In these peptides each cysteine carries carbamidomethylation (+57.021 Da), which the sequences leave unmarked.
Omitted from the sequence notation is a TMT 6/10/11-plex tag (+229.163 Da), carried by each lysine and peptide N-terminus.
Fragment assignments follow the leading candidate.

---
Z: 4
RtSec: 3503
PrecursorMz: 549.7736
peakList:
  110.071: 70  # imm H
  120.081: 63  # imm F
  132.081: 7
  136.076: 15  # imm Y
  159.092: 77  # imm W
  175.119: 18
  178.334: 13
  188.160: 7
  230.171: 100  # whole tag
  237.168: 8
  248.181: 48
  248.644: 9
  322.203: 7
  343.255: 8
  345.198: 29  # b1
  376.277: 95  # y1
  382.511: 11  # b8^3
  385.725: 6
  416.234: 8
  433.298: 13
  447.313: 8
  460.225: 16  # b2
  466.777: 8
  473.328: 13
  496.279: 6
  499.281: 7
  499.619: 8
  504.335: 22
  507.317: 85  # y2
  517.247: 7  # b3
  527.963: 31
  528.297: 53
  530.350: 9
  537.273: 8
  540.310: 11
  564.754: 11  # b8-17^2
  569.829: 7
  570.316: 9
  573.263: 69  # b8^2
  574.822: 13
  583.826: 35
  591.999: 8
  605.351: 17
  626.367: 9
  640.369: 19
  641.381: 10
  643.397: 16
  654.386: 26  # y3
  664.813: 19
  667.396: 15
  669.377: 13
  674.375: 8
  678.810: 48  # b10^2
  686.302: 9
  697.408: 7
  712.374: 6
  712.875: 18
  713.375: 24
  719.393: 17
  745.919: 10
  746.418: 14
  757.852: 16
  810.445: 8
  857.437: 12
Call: N(+0.98)DGHYRGDPNWFMK
Chance of being right: 99%
Precursor mass error: +1.3 ppm | Explained intensity: 52% | Backbone bonds with an ion: 8 of 13 | Source protein: Transgelin (TAGLN, Q01995) | Location: 141-154 | Taxon: Homo sapiens | Measured neutral mass: 2195.065 Da

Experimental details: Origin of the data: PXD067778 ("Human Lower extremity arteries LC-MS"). This one is from Homo sapiens. Sample details: material: lower extremity artery. The proteins were cleaved with trypsin. Instrument = TripleTOF 5600; fragmentation = HCD.